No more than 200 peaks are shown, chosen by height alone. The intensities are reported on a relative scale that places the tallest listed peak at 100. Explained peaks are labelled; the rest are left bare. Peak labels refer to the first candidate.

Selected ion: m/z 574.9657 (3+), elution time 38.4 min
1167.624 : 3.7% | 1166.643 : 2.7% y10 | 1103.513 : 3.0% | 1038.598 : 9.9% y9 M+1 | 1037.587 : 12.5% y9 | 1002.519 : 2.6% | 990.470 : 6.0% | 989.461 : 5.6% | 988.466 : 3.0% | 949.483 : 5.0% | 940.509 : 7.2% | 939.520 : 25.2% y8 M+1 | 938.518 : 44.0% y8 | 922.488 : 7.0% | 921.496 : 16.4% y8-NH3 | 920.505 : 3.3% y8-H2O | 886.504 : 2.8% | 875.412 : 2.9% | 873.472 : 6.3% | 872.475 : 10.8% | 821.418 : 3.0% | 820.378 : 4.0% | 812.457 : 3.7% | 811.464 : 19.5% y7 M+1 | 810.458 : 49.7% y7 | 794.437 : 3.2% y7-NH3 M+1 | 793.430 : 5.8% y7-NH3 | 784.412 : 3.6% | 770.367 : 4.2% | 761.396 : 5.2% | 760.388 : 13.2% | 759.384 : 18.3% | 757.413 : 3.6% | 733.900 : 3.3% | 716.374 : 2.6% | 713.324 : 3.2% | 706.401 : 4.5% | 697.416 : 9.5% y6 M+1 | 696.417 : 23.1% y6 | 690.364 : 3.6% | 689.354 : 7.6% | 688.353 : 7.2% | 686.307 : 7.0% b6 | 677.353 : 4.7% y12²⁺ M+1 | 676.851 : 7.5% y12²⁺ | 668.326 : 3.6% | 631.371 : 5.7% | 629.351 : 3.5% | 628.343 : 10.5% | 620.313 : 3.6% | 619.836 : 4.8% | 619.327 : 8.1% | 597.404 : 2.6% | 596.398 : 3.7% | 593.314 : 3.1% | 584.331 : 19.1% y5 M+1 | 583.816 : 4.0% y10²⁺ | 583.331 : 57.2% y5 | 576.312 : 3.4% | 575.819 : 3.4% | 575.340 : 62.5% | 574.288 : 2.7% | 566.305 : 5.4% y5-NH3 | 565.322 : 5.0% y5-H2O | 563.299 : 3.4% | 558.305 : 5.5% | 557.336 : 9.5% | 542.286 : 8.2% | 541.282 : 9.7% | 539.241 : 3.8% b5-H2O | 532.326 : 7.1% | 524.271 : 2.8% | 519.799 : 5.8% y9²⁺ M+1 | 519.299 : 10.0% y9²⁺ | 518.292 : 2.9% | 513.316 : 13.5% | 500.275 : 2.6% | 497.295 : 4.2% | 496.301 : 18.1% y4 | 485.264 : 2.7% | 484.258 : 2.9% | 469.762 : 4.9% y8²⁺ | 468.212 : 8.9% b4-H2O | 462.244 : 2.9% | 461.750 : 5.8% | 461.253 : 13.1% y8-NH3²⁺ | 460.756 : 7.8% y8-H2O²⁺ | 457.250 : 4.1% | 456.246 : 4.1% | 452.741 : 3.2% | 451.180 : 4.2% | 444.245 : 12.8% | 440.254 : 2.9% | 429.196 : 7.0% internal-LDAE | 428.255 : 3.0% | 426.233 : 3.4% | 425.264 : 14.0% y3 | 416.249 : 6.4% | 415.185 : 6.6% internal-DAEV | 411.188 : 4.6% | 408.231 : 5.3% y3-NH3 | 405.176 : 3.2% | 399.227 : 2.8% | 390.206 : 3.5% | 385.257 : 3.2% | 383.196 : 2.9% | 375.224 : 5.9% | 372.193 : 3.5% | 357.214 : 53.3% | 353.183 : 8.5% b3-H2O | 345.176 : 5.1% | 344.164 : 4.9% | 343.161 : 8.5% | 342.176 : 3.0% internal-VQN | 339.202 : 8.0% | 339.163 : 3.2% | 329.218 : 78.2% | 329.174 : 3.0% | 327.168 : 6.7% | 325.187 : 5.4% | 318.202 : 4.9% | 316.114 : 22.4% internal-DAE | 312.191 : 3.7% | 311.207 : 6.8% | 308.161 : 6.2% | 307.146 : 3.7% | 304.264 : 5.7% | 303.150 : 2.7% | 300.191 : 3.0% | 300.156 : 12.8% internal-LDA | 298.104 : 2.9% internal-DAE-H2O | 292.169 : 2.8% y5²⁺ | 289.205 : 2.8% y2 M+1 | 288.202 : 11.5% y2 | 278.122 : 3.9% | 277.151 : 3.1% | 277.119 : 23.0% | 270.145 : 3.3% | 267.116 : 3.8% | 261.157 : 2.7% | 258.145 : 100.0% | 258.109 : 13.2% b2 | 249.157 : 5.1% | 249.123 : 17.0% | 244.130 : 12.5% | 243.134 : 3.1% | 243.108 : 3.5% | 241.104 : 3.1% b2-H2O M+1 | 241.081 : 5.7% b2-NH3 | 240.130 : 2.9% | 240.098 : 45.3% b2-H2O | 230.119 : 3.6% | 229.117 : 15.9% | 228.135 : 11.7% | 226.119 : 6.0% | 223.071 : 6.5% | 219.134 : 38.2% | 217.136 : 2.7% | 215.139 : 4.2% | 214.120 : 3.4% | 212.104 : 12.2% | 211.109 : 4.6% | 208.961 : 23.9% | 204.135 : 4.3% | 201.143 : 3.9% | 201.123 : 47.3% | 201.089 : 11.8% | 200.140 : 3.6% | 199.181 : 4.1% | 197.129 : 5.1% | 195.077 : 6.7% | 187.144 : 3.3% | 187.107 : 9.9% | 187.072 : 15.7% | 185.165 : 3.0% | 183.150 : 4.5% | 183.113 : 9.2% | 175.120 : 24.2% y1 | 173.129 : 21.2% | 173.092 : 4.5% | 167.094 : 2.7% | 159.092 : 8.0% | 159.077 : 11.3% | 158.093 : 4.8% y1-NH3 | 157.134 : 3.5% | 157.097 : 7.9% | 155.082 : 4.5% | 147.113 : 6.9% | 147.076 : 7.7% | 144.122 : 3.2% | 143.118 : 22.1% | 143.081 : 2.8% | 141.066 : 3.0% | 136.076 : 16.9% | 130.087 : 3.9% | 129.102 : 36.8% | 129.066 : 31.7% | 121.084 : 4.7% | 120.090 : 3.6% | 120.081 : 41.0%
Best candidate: EQLDAEVQNLSAHLR (0.99)
PTMs: none; Calculated mass: 1721.8697 Da; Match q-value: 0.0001; Neutral mass: 1721.875 Da; Residues the ladder does not order: E1-Q2, D4-A5

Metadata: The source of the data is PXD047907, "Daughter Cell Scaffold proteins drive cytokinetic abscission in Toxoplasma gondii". The sample material stems from Toxoplasma gondii GT1. The study characterises Daughter Cell Scaffold proteins (DCS1, DCS2, PP2A-B2/DCS3) needed for cytokinetic abscission in Toxoplasma gondii tachyzoites. HA-tagged auxin-degradable strains and the parental Tir1 strain were used in anti-HA co-immunoprecipitations, with input and bound fractions analysed by mass spectrometry to find interacting partners. The sample: material: tachyzoites. Peptides were generated by digestion with trypsin. Acquired on Q Exactive.